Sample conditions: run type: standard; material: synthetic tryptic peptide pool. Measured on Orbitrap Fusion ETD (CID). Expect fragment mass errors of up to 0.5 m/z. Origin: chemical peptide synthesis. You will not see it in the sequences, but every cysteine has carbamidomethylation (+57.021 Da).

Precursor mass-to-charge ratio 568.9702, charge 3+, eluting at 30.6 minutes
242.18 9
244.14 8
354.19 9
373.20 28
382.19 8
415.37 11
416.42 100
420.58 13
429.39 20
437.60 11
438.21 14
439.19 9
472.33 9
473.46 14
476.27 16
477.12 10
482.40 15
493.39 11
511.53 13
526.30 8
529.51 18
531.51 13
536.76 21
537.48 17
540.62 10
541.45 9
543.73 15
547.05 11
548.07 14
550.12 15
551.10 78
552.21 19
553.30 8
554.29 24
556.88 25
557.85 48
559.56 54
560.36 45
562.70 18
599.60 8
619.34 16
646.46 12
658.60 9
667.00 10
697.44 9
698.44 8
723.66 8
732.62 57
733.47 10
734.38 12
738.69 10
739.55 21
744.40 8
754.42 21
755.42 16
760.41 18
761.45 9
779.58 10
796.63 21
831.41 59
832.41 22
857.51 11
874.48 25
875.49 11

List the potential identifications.
LQKYINNPDFVPEK
Confidence: confident, 99%

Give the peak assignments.
b2+ at 242.18, y3+ at 373.20, y7++ at 416.42, y4+ at 472.33, y8++ at 473.46, b9++ at 543.73, y5+ at 619.34, b5+ at 646.46, b11++ at 667.00, y12++ at 732.62, y6+ at 734.38, b6+ at 760.41, b6+ isotope at 761.45, y13++ at 796.63, y7+ at 831.41, y7+ isotope at 832.41, b7+ at 874.48, b7+ isotope at 875.49

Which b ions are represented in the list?
b2, b5, b6, b7, b9 and b11.

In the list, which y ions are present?
y3, y4, y5, y6, y7, y8, y12 and y13.

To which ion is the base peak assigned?
The peak at m/z 416.42 comes from y7++, that is, the last 7 residues (PDFVPEK), charge 2+.